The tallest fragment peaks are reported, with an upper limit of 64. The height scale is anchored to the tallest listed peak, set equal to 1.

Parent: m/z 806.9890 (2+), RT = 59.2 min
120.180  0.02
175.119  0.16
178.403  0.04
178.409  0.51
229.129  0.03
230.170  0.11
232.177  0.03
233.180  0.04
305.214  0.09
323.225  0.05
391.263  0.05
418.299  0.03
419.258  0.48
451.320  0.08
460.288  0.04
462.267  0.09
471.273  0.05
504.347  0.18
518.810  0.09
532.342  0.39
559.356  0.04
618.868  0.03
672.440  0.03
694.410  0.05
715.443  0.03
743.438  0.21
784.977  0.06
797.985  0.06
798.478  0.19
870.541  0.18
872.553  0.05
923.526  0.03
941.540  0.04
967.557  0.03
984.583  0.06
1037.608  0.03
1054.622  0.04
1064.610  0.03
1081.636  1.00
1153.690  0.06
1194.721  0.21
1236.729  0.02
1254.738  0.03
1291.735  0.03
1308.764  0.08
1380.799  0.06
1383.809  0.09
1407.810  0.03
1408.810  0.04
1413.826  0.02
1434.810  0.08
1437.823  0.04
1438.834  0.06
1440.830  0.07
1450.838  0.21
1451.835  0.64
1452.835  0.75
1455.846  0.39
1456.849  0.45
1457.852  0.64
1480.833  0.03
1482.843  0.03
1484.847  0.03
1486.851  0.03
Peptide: [+304.2071]-NLPNPTLVTIAR (0.99)
Elemental formula: C66[13C]7H126N18[15N]2O20; Theoretical neutral mass: 1611.9633 Da; Source protein: UPF0489 protein C5orf22 (C5orf22, Q49AR2); Location: 389-400; Stretches of unproven order: P5-T6, I10-A11
Peak identities: 1081.636 = y10+; 419.258 = b1+; 532.342 = b2+; 1194.721 = y11+; 743.438 = b4+; 798.478 = prec-NH3++; 504.347 = a2+; 870.541 = y8+; 175.119 = y1+; 305.214 = whole tag; 797.985 = prec-H2O++; 984.583 = y9+; 1153.690 = b8+; 391.263 = a1+; 460.288 = y4+; 559.356 = y5+; 1054.622 = b7+; 941.540 = b6+; 229.129 = y2-NH3+; 672.440 = y6+; 1064.610 = y10-NH3+; 967.557 = y9-NH3+; 715.443 = a4+; 923.526 = b6-H2O+; 1254.738 = b9+; 1236.729 = b9-H2O+

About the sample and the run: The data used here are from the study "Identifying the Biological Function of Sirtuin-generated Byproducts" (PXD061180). Sample origin: Homo sapiens. Sample conditions: strain: HCT116; material: cell lysate; extract: soluble fraction after 48-58 °C heat gradient; multiplexed treatments: water control, O-acetyl-ADP-ribose, ADP-ribose, nicotinamide, NAD, AMP (1 mM each). Protein digestion was performed with trypsin. Spectra were acquired by HCD fragmentation; the instrument was Orbitrap Fusion Lumos.